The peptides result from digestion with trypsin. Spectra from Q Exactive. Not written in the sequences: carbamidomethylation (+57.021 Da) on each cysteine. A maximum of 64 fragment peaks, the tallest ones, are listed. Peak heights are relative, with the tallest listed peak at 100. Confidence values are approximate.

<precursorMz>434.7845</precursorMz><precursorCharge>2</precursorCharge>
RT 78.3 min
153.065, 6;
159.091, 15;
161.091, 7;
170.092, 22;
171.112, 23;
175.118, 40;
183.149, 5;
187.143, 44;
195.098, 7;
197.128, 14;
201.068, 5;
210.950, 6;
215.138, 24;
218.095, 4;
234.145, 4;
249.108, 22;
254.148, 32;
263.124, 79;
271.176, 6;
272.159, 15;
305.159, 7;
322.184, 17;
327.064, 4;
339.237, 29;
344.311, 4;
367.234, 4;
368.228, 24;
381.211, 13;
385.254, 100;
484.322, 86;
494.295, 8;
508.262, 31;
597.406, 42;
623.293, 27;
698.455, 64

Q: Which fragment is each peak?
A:
175.12  y1 +R
385.25  y3 +PL
597.41  y5 +LV
698.46  y6 +T
171.11  b2 +GL
272.16  b3 +T
271.18  y2-NH3
368.23  y3-NH3
254.15  b3-H2O
367.23  b4-H2O
187.14  int. LT-CO
197.13  int. VP
215.14  int. LT

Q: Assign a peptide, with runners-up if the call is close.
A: {"GLTLVPLR": 0.95}

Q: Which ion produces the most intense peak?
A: m/z 385.254 is y3: the last 3 residues (PLR), charge 1+.

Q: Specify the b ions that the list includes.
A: b2 and b3.

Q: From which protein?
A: SsrA-binding protein (smpB, A0A0K2G668, Nitrospira moscoviensis), residues 103 to 110; the same sequence is also encoded elsewhere (other genes: 1).

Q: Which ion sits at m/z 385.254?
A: Peak at m/z 385.254, assigned y3: the last 3 residues (PLR), charge 1+.